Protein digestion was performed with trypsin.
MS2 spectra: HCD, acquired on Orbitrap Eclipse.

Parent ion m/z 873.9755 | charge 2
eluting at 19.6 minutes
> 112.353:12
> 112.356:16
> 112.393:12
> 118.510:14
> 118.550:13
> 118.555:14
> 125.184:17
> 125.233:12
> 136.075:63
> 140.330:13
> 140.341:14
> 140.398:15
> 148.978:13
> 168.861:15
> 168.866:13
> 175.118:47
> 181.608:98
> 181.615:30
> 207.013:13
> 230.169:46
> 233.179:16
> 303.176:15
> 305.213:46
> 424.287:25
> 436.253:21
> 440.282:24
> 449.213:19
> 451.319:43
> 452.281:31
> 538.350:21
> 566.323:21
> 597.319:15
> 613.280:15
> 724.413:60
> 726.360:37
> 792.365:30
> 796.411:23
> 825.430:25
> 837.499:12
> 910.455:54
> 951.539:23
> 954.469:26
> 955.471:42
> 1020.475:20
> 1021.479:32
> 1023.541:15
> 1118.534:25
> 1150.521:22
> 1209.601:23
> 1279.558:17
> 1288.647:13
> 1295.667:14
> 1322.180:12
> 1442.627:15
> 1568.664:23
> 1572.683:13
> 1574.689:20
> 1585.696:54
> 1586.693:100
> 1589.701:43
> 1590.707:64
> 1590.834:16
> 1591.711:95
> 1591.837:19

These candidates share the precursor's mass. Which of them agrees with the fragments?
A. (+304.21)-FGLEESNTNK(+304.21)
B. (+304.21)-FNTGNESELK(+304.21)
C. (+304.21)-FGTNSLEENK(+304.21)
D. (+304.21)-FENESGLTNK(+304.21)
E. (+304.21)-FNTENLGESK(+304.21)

E fits best.

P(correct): 99%
Peak assignments: 724.413 (y4), 910.455 (b5), 305.213 (intact tag), 451.319 (y1), 452.281 (b1), 424.287 (a1), 796.411 (b4), 951.539 (y6), 1209.601 (b8), 566.323 (b2), 538.350 (y2), 1023.541 (b6), 1295.667 (y9), 837.499 (y5)